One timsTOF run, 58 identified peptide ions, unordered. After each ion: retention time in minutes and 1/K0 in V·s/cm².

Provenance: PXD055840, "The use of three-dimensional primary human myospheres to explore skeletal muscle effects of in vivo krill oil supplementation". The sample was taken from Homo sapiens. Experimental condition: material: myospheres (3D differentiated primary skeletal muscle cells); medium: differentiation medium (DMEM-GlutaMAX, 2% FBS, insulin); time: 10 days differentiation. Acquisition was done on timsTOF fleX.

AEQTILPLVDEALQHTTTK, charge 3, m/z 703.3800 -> 1/K0 0.936, RT 36.9 min
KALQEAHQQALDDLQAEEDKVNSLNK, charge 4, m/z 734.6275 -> 1/K0 0.967, RT 24.6 min
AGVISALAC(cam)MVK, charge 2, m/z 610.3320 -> 1/K0 0.893, RT 35.5 min
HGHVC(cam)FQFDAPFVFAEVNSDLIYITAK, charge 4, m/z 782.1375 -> 1/K0 1.043, RT 42.0 min
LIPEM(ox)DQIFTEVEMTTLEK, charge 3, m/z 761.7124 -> 1/K0 0.950, RT 40.3 min
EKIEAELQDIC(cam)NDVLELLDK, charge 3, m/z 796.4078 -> 1/K0 0.922, RT 42.1 min
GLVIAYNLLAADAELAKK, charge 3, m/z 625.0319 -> 1/K0 0.899, RT 37.3 min
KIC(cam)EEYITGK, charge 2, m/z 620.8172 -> 1/K0 0.889, RT 13.1 min
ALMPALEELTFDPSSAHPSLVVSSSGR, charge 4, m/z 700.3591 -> 1/K0 0.936, RT 38.3 min
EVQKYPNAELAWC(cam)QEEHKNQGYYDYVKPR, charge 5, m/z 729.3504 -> 1/K0 0.918, RT 23.1 min
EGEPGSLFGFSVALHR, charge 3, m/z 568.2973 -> 1/K0 0.862, RT 34.7 min
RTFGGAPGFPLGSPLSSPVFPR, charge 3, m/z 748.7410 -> 1/K0 0.882, RT 35.6 min
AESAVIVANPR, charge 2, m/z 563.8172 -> 1/K0 0.866, RT 15.1 min
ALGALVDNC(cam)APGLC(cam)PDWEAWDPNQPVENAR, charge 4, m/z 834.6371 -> 1/K0 1.025, RT 38.3 min
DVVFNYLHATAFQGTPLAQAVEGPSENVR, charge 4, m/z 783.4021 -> 1/K0 0.965, RT 39.9 min
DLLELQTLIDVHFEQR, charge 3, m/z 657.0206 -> 1/K0 0.906, RT 41.9 min
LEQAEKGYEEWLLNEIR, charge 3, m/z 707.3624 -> 1/K0 0.921, RT 35.5 min
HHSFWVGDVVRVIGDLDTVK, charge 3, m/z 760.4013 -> 1/K0 1.035, RT 41.4 min
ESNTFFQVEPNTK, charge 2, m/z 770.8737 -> 1/K0 0.988, RT 25.3 min
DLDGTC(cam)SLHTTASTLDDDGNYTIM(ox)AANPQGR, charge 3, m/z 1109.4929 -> 1/K0 1.066, RT 27.6 min
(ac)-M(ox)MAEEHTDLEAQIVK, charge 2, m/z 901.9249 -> 1/K0 1.112, RT 26.7 min
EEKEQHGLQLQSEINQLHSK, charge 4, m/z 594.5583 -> 1/K0 0.859, RT 19.8 min
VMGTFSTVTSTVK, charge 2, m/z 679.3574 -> 1/K0 0.954, RT 23.9 min
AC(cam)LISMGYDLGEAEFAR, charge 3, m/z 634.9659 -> 1/K0 0.882, RT 36.9 min
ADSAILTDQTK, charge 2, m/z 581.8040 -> 1/K0 0.881, RT 13.9 min
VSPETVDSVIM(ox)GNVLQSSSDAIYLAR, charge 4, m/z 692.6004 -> 1/K0 0.896, RT 39.2 min
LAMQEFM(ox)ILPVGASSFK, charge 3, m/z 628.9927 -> 1/K0 0.888, RT 38.7 min
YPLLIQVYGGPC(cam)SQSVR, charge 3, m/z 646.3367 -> 1/K0 0.905, RT 34.5 min
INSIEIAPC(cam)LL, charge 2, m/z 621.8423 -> 1/K0 0.889, RT 40.3 min
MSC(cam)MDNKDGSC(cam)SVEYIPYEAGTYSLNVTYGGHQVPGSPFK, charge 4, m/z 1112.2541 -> 1/K0 1.101, RT 33.4 min
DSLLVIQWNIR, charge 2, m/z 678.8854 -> 1/K0 0.935, RT 39.0 min
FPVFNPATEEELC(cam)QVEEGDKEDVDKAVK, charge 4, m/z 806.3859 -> 1/K0 0.973, RT 32.6 min
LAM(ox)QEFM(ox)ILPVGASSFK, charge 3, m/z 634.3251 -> 1/K0 0.897, RT 35.4 min
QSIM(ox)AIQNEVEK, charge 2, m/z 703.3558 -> 1/K0 0.950, RT 19.5 min
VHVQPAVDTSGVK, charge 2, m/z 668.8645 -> 1/K0 0.922, RT 12.0 min
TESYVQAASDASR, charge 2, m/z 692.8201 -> 1/K0 0.923, RT 15.1 min
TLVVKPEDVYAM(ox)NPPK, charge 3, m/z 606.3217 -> 1/K0 0.881, RT 21.5 min
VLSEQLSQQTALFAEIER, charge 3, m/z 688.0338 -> 1/K0 0.923, RT 36.1 min
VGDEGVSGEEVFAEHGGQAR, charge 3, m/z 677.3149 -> 1/K0 0.906, RT 19.3 min
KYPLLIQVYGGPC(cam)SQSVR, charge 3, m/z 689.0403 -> 1/K0 0.858, RT 30.3 min
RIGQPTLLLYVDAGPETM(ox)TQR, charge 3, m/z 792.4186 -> 1/K0 0.882, RT 32.2 min
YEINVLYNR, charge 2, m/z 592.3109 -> 1/K0 0.885, RT 26.8 min
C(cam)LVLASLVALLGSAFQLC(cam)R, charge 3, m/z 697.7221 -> 1/K0 1.023, RT 42.2 min
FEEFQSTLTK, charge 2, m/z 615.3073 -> 1/K0 0.891, RT 22.6 min
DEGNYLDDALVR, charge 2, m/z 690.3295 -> 1/K0 0.951, RT 29.9 min
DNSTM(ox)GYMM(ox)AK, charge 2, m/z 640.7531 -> 1/K0 0.893, RT 11.5 min
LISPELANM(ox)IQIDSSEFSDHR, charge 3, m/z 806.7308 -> 1/K0 0.997, RT 33.5 min
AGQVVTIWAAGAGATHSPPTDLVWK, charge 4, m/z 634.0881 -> 1/K0 0.877, RT 34.5 min
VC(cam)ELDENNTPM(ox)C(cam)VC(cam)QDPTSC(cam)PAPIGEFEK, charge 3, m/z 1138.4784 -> 1/K0 1.039, RT 28.9 min
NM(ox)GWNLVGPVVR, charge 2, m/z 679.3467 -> 1/K0 0.917, RT 31.0 min
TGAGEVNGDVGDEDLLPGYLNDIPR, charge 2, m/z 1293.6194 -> 1/K0 1.272, RT 37.0 min
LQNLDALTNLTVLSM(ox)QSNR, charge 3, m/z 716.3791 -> 1/K0 0.946, RT 36.5 min
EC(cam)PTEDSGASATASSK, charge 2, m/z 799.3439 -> 1/K0 0.966, RT 7.0 min
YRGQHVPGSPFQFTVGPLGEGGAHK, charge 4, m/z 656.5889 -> 1/K0 0.941, RT 26.4 min
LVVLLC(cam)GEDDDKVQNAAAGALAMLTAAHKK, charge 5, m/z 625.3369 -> 1/K0 0.861, RT 37.5 min
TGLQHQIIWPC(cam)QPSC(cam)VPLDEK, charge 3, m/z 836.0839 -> 1/K0 0.921, RT 30.1 min
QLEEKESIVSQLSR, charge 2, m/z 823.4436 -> 1/K0 1.047, RT 21.6 min
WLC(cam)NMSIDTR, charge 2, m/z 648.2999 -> 1/K0 0.912, RT 27.5 min